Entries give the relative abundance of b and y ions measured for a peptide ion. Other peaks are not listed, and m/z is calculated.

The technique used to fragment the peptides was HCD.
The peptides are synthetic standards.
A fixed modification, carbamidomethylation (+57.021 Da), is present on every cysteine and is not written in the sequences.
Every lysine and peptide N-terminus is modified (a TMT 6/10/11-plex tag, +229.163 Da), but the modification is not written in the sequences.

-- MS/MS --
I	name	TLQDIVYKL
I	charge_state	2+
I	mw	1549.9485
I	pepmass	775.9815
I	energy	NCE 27
331.218		370 b1
444.302		290 b2
489.360		240 y2
572.361		230 b3
652.423		320 y3
687.387		889 b4
710.434		999 b8++
751.492		310 y4
800.472		280 b5
864.576		599 y5
899.540		270 b6
979.603		140 y6
1062.603		70 b7
1107.661		150 y7
1220.745		110 y8

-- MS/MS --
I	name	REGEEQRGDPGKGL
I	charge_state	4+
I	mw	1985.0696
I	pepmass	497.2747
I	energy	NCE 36
350.731		30 y5++
351.193		10 b4++
372.198		10 b7+++
415.714		30 b5++
429.548		999 b9+++
546.381		20 y3
578.835		10 y9++
603.403		20 y4
643.818		40 b9++
700.456		250 y5

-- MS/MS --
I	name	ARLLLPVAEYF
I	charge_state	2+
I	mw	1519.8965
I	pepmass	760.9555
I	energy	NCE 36
166.086		150 y1
301.207		20 b1
329.150		250 y2
398.784		130 b5++
447.310		460 b6++
457.308		40 b2
496.845		500 b7++
532.363		649 b8++
570.393		20 b3
596.884		999 b9++
678.416		100 b10++
683.477		120 b4
725.350		30 y6
796.561		320 b5
893.613		30 b6
992.682		200 b7
1063.719		220 b8
1192.761		450 b9
1220.704		10 y10
1355.825		20 b10

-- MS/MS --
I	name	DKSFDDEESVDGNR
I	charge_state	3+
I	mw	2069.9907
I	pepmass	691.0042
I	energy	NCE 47
175.119		649 y1
289.162		40 y2
345.197		280 b1
346.183		999 y3
351.731		40 b2++
395.247		40 b3++
461.210		50 y4
468.781		30 b4++
526.295		130 b5++
560.279		20 y5
583.808		280 b6++
647.311		70 y6
648.330		90 b7++
712.851		40 b8++
756.367		10 b9++
776.353		30 y7
905.396		50 y8
1020.423		30 y9

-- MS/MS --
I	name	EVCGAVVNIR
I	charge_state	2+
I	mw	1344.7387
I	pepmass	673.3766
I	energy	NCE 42
175.119		869 y1
288.203		160 y2
359.213		849 b1
402.246		80 y3
458.281		240 b2
501.314		120 y4
600.383		50 y5
618.312		150 b3
671.420		70 y6
675.333		519 b4
728.441		170 y7
746.370		999 b5
845.439		490 b6
888.472		210 y8
944.507		120 b7
987.540		250 y9
1058.550		80 b8

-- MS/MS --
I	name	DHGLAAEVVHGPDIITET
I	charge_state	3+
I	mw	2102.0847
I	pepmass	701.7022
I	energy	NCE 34
120.066		338 y1
241.632		73 b2++
249.108		103 y2
270.142		264 b3++
326.684		367 b4++
345.197		206 b1
350.156		103 y3
362.203		500 b5++
397.722		220 b6++
462.243		588 b7++
463.240		59 y4
482.256		103 b2
511.777		338 b8++
539.278		162 b3
561.311		88 b9++
629.841		235 b10++
652.362		88 b4
658.351		220 b11++
706.878		15 b12++
723.399		73 b5
764.391		999 b13++
794.436		44 b6
820.933		426 b14++
877.475		147 b15++
923.478		118 b7
927.999		15 b16++
1022.547		132 b8
1121.615		206 b9
1258.674		44 b10

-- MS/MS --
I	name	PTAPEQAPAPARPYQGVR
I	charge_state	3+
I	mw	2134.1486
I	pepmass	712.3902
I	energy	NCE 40
175.119		739 y1
274.187		30 y2
331.209		80 y3
428.271		280 b2
438.246		20 y7++
459.267		30 y4
499.308		999 b3
522.291		90 y9++
606.336		140 y11++
622.331		40 y5
641.854		120 y12++
705.884		240 y13++
708.893		40 b12++
719.383		579 y6
725.403		549 b5
770.405		80 y14++
818.931		370 y15++
853.462		410 b6
854.450		260 y16++
902.981		40 b15++
904.974		120 y17++
924.499		300 b7
931.492		80 b16++
981.026		160 b17++
1021.552		30 b8
1043.574		40 y9
1092.589		60 b9
1211.664		120 y11
1636.855		40 y15

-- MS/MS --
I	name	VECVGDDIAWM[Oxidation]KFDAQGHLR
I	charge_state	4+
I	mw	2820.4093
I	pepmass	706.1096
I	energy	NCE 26
458.281		100 b2
482.283		100 y4
545.287		300 y11+++
568.966		200 y12+++
606.661		200 y13+++
610.342		100 y5
618.312		300 b3
650.870		300 y9++
681.379		200 y6
702.353		400 y16+++
717.380		400 b4
724.388		400 y10++
796.406		100 y7
817.427		799 y11++
852.946		999 y12++
889.429		100 b6
909.488		100 y13++
943.474		100 y8
1004.456		500 b7
1053.025		200 y16++
1188.577		100 b9

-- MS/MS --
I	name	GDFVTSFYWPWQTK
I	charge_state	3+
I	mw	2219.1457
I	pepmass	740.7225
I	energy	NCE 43
376.276		999 y1
402.219		629 b2
477.323		819 y2
549.287		839 b3
605.382		759 y3
648.355		470 b4
749.403		350 b5
791.461		320 y4
836.435		719 b6
888.514		619 y5
983.504		430 b7
1146.567		100 b8

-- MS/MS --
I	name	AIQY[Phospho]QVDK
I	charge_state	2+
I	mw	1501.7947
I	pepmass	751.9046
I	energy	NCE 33
301.207		500 b1
376.276		999 y1
414.291		410 b2
491.303		220 y2
542.350		200 b3
590.371		110 y3
718.430		120 y4
785.380		100 b4
913.438		100 b5
961.459		160 y5
1012.507		80 b6
1089.518		90 y6
1127.534		390 b7
1202.602		200 y7